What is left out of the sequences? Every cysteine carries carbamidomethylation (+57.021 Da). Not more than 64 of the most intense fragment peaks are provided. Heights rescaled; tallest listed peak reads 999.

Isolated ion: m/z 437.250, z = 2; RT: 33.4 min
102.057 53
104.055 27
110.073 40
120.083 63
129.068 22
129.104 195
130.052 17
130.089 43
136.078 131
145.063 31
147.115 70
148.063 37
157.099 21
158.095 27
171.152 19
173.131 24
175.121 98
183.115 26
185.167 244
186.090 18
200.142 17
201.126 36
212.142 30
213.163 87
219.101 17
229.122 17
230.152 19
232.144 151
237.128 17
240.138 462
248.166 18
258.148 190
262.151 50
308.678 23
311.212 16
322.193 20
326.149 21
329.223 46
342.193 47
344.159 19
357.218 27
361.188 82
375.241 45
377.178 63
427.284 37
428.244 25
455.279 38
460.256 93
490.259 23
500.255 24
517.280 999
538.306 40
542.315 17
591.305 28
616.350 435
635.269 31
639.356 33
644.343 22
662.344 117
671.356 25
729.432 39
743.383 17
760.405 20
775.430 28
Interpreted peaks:
* 102.057 = immonium E
* 129.104 = int. VG-CO
* 145.063 = b2
* 157.099 = int. VG
* 158.095 = y1-NH3
* 173.131 = int. SL-CO
* 175.121 = y1
* 183.115 = int. SL-H2O
* 185.167 = int. LV-CO
* 201.126 = int. SL
* 213.163 = int. LV
* 229.122 = int. VE
* 230.152 = a3
* 232.144 = y2
* 240.138 = b3-H2O
* 258.148 = b3
* 308.678 = y6++
* 329.223 = a4
* 344.159 = y3-NH3
* 357.218 = b4
* 361.188 = y3
* 428.244 = precursor-H2O++
* 460.256 = y4
* 500.255 = y5-NH3
* 517.280 = y5
* 616.350 = y6
* 729.432 = y7
Best match: GSLVGVEGR (confidence 0.99)
Modifications: none; Molecular formula: C36H64N12O13; Calculated mass: 872.4716 Da; Bond coverage: 7 of 8; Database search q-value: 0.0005; Measured neutral mass: 872.485 Da; Residues whose order the peaks leave open: G1-S2

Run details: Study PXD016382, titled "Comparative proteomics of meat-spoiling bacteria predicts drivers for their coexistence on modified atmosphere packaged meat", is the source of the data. Sample conditions: material: bacterial cells; medium: meat simulation medium; time: exponential growth phase. The proteins were cleaved with trypsin. The fragmentation method was HCD, and the measurements were made on Q Exactive HF-X.